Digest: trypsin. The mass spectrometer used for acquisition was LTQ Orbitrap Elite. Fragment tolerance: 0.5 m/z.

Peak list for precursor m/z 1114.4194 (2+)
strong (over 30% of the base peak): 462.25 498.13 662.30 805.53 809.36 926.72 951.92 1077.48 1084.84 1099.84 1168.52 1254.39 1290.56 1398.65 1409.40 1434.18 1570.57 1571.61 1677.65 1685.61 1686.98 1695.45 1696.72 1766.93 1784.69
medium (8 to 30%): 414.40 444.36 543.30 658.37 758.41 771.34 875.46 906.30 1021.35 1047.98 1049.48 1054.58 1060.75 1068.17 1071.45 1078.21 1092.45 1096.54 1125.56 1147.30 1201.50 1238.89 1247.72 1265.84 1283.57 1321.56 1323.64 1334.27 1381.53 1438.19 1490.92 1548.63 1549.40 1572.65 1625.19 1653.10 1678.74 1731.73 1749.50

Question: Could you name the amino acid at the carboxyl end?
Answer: Aspartate [D].

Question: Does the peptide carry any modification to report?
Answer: Yes (oxidation on M14).

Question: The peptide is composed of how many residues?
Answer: Its length is 20 residues.

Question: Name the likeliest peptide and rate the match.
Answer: ENAEVDGDDDTEEM(ox)EAKAED (confident, 99%)

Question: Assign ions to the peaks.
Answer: 1570.57 y14, 809.36 y7, 1290.56 b12, 1784.69 y16, 1398.65 y12, 1168.52 y10, 1685.61 y15, 462.25 y4, 1571.61 y14 iso1, 662.30 y6, 658.37 b6, 444.36 b4 or y4-H2O, 543.30 b5, 1047.98 b19^2+, 1049.48 y9-H2O, 1381.53 y12-NH3, 1283.57 y11, 1548.63 b14-H2O

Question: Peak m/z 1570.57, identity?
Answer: The peak at m/z 1570.57 is y14: the last 14 residues (GDDDTEEMEAKAED), charge 1+.